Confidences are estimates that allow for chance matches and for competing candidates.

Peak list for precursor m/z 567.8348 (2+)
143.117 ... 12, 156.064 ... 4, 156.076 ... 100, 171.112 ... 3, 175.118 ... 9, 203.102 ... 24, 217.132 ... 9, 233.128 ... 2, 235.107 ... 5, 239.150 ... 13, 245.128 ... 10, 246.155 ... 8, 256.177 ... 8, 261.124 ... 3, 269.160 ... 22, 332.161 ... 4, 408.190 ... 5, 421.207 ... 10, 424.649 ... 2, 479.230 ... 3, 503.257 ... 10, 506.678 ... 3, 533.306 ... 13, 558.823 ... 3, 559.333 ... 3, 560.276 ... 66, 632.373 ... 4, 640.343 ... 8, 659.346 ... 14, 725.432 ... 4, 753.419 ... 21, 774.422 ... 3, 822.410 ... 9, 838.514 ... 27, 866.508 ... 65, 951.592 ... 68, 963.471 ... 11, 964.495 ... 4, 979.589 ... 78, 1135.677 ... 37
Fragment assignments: 156.076 (y1) | 269.160 (y2) | 256.177 (b2) | 640.343 (b6) | 753.419 (b7) | 866.508 (b8) | 979.589 (b9) | 239.150 (b2-NH3) | 725.432 (a7) | 838.514 (a8) | 951.592 (a9) | 558.823 (prec-H2O(2+))
Sequences that fit: {"VRPGETLLIH": "99%"}
Modifications: none
Formula: C51H87N15O14
Matched intensity: 59%
Bonds covered: 5 of 9
From protein: Fatty acid synthase (FASN, P49327)
Position in protein: 1665-1674
Precursor neutral mass: 1133.655 Da
Termini: one end was not made by the enzyme
Residues whose order the peaks leave open: V1-R2, P3-T6

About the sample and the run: Organism: Homo sapiens. Sample details: strain: HCT116; material: cells; treatment: doxorubicin and biotin; dose: doxorubicin 1 µM; biotin 50 µM; time: 24 h; medium: McCoy's 5A with dialyzed FBS; extract: streptavidin enrichment of biotinylated proteins. Digested with trypsin. These spectra were measured on Q Exactive. Where isotope peaks gave a fragment's charge, it was converted to its singly charged m/z.